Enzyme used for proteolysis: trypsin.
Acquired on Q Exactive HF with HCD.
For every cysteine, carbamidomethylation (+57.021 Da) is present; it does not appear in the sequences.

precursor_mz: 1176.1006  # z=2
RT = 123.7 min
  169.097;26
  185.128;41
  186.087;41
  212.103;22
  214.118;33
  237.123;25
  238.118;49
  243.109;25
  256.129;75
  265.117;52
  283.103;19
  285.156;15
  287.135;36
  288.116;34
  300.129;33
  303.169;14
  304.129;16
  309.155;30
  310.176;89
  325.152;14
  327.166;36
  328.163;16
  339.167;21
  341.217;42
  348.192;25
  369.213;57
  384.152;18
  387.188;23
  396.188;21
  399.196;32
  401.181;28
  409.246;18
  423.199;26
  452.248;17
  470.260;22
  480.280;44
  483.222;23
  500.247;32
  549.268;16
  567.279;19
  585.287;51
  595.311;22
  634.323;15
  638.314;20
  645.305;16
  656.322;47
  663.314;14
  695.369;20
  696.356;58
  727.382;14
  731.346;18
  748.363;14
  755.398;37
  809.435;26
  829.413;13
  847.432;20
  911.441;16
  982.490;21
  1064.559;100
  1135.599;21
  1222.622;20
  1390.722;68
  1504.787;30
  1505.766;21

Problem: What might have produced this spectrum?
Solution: ALYTGQNVNPASAPSAITDAVYK (almost certain)

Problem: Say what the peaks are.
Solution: 185.128 b2, 238.118 int PAS-H2O, 256.129 int PAS, 287.135 int TGQ, 288.116 int TDA, 300.129 int GQN, 310.176 y2, 327.166 int PASA, 328.163 int NVN, 348.192 b3, 369.213 int PSAI, 387.188 int TDAV, 399.196 int GQNV, 401.181 int TGQN, 409.246 y3, 470.260 int PSAIT, 480.280 y4, 585.287 int PSAITD, 595.311 y5, 634.323 b6, 696.356 y6, 731.346 b7-NH3, 748.363 b7, 809.435 y7, 829.413 b8-H2O, 847.432 b8, 1064.559 y10, 1135.599 y11, 1222.622 y12, 1390.722 y14, 1504.787 y15

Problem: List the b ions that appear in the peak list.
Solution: b2, b3, b6, b7 and b8.

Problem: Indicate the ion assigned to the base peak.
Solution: m/z 1064.559 is labelled y10, which refers to the last 10 residues (PSAITDAVYK), charge 1+.

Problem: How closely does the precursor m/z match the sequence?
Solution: Error +2.6 ppm vs. calculated m/z 1176.0975.